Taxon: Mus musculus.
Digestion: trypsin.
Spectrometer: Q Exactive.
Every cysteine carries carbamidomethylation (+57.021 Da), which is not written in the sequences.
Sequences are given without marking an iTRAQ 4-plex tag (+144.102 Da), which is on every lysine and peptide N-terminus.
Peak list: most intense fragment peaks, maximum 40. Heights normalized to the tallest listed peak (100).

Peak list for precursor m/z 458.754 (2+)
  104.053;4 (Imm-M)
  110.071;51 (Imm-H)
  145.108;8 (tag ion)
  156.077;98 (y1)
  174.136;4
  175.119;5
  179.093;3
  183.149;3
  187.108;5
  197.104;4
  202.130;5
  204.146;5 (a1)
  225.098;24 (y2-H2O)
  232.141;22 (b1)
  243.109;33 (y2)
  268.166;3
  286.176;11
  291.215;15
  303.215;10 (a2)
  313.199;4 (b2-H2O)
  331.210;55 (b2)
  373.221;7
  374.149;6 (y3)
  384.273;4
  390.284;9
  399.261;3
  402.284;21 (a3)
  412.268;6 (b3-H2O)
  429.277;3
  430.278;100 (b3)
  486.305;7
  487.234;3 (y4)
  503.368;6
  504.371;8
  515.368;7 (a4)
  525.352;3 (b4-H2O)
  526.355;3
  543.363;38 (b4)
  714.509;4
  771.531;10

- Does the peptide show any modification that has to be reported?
  No.

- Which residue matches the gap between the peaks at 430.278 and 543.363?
  Here the gap is 113.085, a match for leucine or isoleucine (L/I) with its residue mass of 113.084.

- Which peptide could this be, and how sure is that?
  #1 SVVLMSH - 99%

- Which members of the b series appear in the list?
  b1, b2, b3 and b4.

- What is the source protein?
  Phosphoglycerate kinase 1 (Pgk1, P09411), residues 57 to 63 (shared; other genes: 1).